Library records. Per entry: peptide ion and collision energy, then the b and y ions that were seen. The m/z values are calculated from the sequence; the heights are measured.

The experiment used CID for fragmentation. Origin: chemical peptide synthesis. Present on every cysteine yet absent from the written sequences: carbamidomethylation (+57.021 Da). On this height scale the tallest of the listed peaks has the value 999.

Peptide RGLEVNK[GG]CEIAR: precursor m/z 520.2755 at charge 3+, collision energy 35
```
175.119: 90 = y1
214.130: 20 = b2
228.632: 20 = b4^2+
246.156: 230 = y2
324.660: 80 = y5^2+
327.214: 60 = b3
359.240: 300 = y3
445.729: 500 = y6^2+
456.257: 999 = b4
488.283: 549 = y4
502.751: 330 = y7^2+
536.272: 70 = b8^2+
552.285: 170 = y8^2+
555.325: 410 = b5
600.793: 140 = b9^2+
616.806: 30 = y9^2+
648.313: 969 = y5
657.335: 120 = b10^2+
669.368: 360 = b6
673.348: 20 = y10^2+
692.854: 110 = b11^2+
701.859: 20 = y11^2+
890.451: 60 = y6
911.506: 40 = b7
1004.494: 20 = y7
```

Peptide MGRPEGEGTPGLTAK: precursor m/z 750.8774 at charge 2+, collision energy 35
```
218.150: 40 = y2
319.198: 162 = y3
345.170: 216 = b3
432.282: 40 = y4
442.223: 13 = b4
458.203: 54 = b9^2+
489.303: 40 = y5
535.240: 54 = b11^2+
571.266: 297 = b5
578.796: 67 = y12^2+
586.356: 770 = y6
591.782: 81 = b12^2+
628.287: 81 = b6
642.306: 108 = b13^2+
656.846: 81 = y13^2+
677.825: 95 = b14^2+
685.357: 81 = y14^2+
687.404: 67 = y7
744.425: 67 = y8
757.330: 162 = b7
814.351: 95 = b8
873.468: 27 = y9
915.399: 999 = b9
930.489: 257 = y10
1059.532: 13 = y11
1069.473: 189 = b11
1156.584: 378 = y12
1182.557: 446 = b12
1283.605: 243 = b13
1354.642: 283 = b14
```

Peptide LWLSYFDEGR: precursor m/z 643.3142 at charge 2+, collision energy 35
```
232.140: 30 = y2
300.171: 749 = b2
361.183: 70 = y3
413.255: 190 = b3
437.190: 20 = y7^2+
476.210: 150 = y4
493.733: 50 = y8^2+
500.287: 100 = b4
586.772: 140 = y9^2+
623.278: 539 = y5
663.350: 90 = b5
786.342: 320 = y6
810.419: 50 = b6
873.374: 719 = y7
925.445: 40 = b7
986.458: 999 = y8
1054.488: 20 = b8
```

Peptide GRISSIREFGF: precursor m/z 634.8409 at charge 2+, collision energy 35
```
214.130: 210 = b2
223.108: 220 = y2
251.143: 10 = b5^2+
307.685: 20 = b6^2+
327.214: 90 = b3
328.164: 20 = y5^2+
370.176: 90 = y3
384.706: 30 = y6^2+
385.735: 539 = b7^2+
414.246: 100 = b4
428.222: 40 = y7^2+
450.257: 569 = b8^2+
471.738: 50 = y8^2+
499.219: 50 = y4
501.278: 250 = b5
523.791: 260 = b9^2+
528.280: 60 = y9^2+
552.301: 939 = b10^2+
606.330: 569 = y10^2+
614.362: 360 = b6
655.320: 260 = y5
768.404: 210 = y6
770.463: 90 = b7
855.436: 450 = y7
899.506: 20 = b8
942.468: 859 = y8
1055.552: 999 = y9
1103.596: 70 = b10
```

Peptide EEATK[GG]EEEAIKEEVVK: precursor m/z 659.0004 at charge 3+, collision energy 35
```
246.181: 14 = y2
259.092: 56 = b2
345.250: 70 = y3
366.219: 84 = y6^2+
422.761: 42 = y7^2+
458.279: 281 = y8^2+
474.292: 56 = y4
522.800: 535 = y9^2+
530.725: 42 = b8^2+
587.322: 563 = y10^2+
603.335: 211 = y5
622.786: 28 = b10^2+
651.843: 521 = y11^2+
673.315: 28 = b5
731.430: 183 = y6
751.354: 28 = b12^2+
772.912: 999 = y12^2+
802.358: 42 = b6
815.876: 42 = b13^2+
823.436: 464 = y13^2+
844.514: 56 = y7
858.954: 858 = y14^2+
914.944: 70 = b15^2+
915.551: 113 = y8
923.476: 127 = y15^2+
931.400: 28 = b7
1044.594: 14 = y9
1060.443: 14 = b8
```

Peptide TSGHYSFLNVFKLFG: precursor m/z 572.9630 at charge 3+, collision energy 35
```
189.087: 20 = b2
223.108: 70 = y2
306.181: 20 = y5^2+
336.192: 40 = y3
355.715: 30 = y6^2+
383.167: 10 = b4
390.669: 30 = b7^2+
412.737: 170 = y7^2+
447.211: 190 = b8^2+
464.287: 160 = y4
469.279: 80 = y8^2+
504.233: 370 = b9^2+
542.813: 140 = y9^2+
546.231: 70 = b5
553.767: 949 = b10^2+
586.329: 20 = y10^2+
611.355: 999 = y5
627.301: 60 = b11^2+
633.263: 10 = b6
691.349: 60 = b12^2+
710.424: 180 = y6
736.390: 10 = y12^2+
747.891: 549 = b13^2+
764.901: 70 = y13^2+
780.331: 100 = b7
808.417: 30 = y14^2+
821.425: 330 = b14^2+
824.466: 240 = y7
893.415: 140 = b8
1007.458: 90 = b9
1106.526: 20 = b10
```

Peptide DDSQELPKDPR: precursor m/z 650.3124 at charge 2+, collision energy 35
```
272.172: 589 = y2
535.285: 20 = y9^2+
592.799: 10 = y10^2+
612.346: 20 = y5
688.278: 10 = b6
1028.453: 999 = b9
```

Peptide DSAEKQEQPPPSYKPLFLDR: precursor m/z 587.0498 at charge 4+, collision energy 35
```
203.066: 20 = b2
380.721: 10 = y6^2+
394.675: 30 = b7^2+
403.230: 40 = y3
444.769: 30 = y7^2+
458.704: 120 = b8^2+
477.266: 669 = y12^3+
507.230: 50 = b9^2+
555.757: 10 = b10^2+
569.816: 10 = y9^2+
618.343: 60 = y10^2+
648.351: 70 = y16^3+
659.299: 10 = b6
666.869: 190 = y11^2+
691.365: 130 = y17^3+
715.396: 999 = y12^2+
779.425: 20 = y13^2+
788.342: 40 = b7
898.447: 40 = b16^2+
916.401: 160 = b8
```

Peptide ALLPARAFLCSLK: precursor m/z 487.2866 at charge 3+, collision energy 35
```
185.128: 90 = b2
298.213: 90 = b3
581.824: 999 = y10^2+
638.366: 779 = y11^2+
```

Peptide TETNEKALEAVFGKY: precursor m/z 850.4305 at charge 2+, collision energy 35
```
310.176: 100 = y2
332.145: 40 = b3
367.198: 190 = y3
407.211: 30 = y7^2+
446.188: 30 = b4
463.753: 20 = y8^2+
508.748: 120 = b9^2+
514.266: 509 = y4
544.267: 70 = b10^2+
563.319: 80 = y10^2+
575.231: 130 = b5
593.801: 40 = b11^2+
613.334: 260 = y5
627.840: 30 = y11^2+
667.335: 80 = b12^2+
684.372: 410 = y6
695.846: 80 = b13^2+
703.326: 220 = b6
735.385: 40 = y13^2+
759.894: 909 = b14^2+
774.363: 320 = b7
799.907: 70 = y14^2+
813.414: 430 = y7
887.447: 310 = b8
926.498: 270 = y8
997.535: 420 = y9
1016.490: 490 = b9
1087.527: 370 = b10
1125.630: 380 = y10
1186.595: 999 = b11
1254.673: 110 = y11
1333.663: 669 = b12
1390.685: 370 = b13
1518.780: 20 = b14
```

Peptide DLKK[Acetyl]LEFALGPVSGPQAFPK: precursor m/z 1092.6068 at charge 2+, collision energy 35
```
391.234: 70 = y3
462.271: 30 = y4
527.319: 90 = b4
579.332: 20 = b10^2+
627.858: 20 = b11^2+
634.854: 20 = y13^2+
640.403: 120 = b5
677.392: 20 = b12^2+
687.382: 70 = y6
708.388: 10 = y14^2+
720.909: 30 = b13^2+
744.404: 210 = y7
749.419: 30 = b14^2+
769.445: 150 = b6
772.909: 20 = y15^2+
797.946: 10 = b15^2+
829.451: 20 = y16^2+
831.436: 330 = y8
861.975: 20 = b16^2+
897.493: 70 = b17^2+
914.504: 70 = y17^2+
916.514: 230 = b7
930.504: 50 = y9
971.028: 80 = b18^2+
978.551: 190 = y18^2+
987.551: 400 = b8
1019.554: 70 = b19^2+
1027.557: 879 = y10
1035.093: 410 = y19^2+
1084.579: 999 = y11
1100.635: 210 = b9
1157.656: 420 = b10
1197.663: 719 = y12
1254.709: 10 = b11
1268.700: 420 = y13
1353.778: 180 = b12
1415.768: 490 = y14
1440.810: 180 = b13
1497.831: 40 = b14
1544.811: 350 = y15
1594.884: 10 = b15
1657.895: 200 = y16
1722.943: 50 = b16
1793.980: 140 = b17
1828.000: 70 = y17
1941.048: 280 = b18
```

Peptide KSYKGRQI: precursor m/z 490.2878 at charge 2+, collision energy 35
```
216.134: 30 = b2
254.150: 20 = b4^2+
260.160: 10 = y2
301.193: 60 = y5^2+
360.711: 50 = b6^2+
379.198: 40 = b3
382.724: 60 = y6^2+
416.262: 160 = y3
424.741: 589 = b7^2+
426.240: 999 = y7^2+
473.283: 759 = y4
507.293: 170 = b4
564.314: 10 = b5
601.378: 180 = y5
720.415: 60 = b6
764.441: 270 = y6
848.474: 50 = b7
851.473: 460 = y7
```